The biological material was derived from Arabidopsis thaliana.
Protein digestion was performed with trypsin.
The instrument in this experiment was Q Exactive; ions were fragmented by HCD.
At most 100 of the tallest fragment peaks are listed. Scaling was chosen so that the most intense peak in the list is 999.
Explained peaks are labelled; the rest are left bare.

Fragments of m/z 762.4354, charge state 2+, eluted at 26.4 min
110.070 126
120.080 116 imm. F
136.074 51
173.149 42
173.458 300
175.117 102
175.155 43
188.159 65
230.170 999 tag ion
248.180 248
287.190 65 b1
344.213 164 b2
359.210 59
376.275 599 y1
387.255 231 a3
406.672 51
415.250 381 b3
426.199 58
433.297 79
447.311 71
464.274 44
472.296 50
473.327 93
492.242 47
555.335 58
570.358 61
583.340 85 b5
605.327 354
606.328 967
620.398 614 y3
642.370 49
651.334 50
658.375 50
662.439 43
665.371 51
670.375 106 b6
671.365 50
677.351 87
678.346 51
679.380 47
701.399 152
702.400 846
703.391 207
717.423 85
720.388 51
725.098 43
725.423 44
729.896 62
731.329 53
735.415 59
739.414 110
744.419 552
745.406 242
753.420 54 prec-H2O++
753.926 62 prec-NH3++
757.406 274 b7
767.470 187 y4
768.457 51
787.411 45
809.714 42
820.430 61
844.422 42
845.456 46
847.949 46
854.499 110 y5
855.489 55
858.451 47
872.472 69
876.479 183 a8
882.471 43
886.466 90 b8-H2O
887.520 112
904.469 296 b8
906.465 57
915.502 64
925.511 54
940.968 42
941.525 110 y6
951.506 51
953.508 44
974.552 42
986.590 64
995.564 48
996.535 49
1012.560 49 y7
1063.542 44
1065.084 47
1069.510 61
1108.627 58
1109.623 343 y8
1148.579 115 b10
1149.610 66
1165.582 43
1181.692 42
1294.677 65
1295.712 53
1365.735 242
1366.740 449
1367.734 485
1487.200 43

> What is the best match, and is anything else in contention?
[TMT6plex]-GGAPASSFPFK[TMT6plex] (0.99)

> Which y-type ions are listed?
y1, y3, y4, y5, y6, y7 and y8.

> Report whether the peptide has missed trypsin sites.
The peptide contains none.

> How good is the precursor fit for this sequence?
The deviation from the calculated m/z of 762.4348 is +0.8 ppm.

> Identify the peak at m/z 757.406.
The m/z 757.406 peak is b7, meaning the first 7 residues (GGAPASS), charge 1+.